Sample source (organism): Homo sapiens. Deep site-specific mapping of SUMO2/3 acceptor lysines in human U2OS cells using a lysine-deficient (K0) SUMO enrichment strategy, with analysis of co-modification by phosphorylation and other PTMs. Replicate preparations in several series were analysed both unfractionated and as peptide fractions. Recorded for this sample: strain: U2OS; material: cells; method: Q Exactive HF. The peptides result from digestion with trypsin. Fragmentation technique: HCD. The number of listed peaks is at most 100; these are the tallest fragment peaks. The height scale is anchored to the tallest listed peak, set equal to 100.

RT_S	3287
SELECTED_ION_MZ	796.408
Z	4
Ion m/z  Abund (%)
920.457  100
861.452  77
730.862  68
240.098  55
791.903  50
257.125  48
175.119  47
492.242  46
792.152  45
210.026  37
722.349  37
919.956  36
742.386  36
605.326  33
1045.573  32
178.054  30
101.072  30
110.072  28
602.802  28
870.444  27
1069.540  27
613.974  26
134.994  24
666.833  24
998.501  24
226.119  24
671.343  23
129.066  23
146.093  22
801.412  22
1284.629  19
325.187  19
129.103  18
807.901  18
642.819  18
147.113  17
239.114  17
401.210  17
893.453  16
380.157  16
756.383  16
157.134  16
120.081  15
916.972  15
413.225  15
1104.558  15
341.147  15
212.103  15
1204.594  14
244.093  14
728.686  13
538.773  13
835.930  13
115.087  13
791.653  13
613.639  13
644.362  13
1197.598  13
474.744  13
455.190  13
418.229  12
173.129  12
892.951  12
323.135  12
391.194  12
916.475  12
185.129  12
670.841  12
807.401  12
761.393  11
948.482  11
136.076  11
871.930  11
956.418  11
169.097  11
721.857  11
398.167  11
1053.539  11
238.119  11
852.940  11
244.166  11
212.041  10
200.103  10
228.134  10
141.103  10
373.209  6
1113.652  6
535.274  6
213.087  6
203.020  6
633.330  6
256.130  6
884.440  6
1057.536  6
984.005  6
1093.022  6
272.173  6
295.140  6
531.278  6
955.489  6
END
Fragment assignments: {"a1": 101.072, "Imm-H": 110.072, "Imm-F": 120.081, "y1": 175.119, "internal QA": 200.103, "internal QP": 226.119, "internal LN": 228.134, "b2-H2O": 239.114, "b2-NH3": 240.098, "b2": 257.125, "internal PLN": 325.187, "y3": 391.194, "b7^2+": 401.210, "b3": 413.225, "b8^2+": 474.744, "y4": 492.242, "y9^2+": 535.274, "b9^2+": 538.773, "b10^2+": 602.802, "y5": 605.326, "b16^3+": 633.330, "y11^2+": 642.819, "b11^2+": 666.833, "b12-H2O^2+": 721.857, "b12-NH3^2+": 722.349, "b12^2+": 730.862, "y6": 742.386, "y13^2+": 756.383, "p-H2O^4+": 791.653, "p-NH3^4+": 791.903, "p-NH3^4+ isotope": 792.152, "b7": 801.412, "b14^2+": 835.930, "y15-NH3^2+": 852.940, "y15^2+": 861.452, "y7": 870.444, "b15-NH3^2+": 884.440, "b15^2+": 892.951, "b15^2+ isotope": 893.453, "y16-H2O^2+": 916.475, "y16-NH3^2+": 916.972, "b8": 948.482, "b17-H2O^2+": 984.005, "y8": 998.501, "y18^2+": 1053.539, "y9": 1069.540, "y10": 1197.598, "b10": 1204.594, "y11": 1284.629}
Candidate peptides: {"QQRPGPHFQQQQPLNLSQAQQHITTDR with an M+1 precursor": 0.90}
PTMs: none
Calculated mass: 3180.5925 Da
Matched intensity: 59%
Protein: Homeodomain-interacting protein kinase 2 (HIPK2, Q9H2X6)
Stretches of unproven order: P4-H7, P13-L14, T25-D26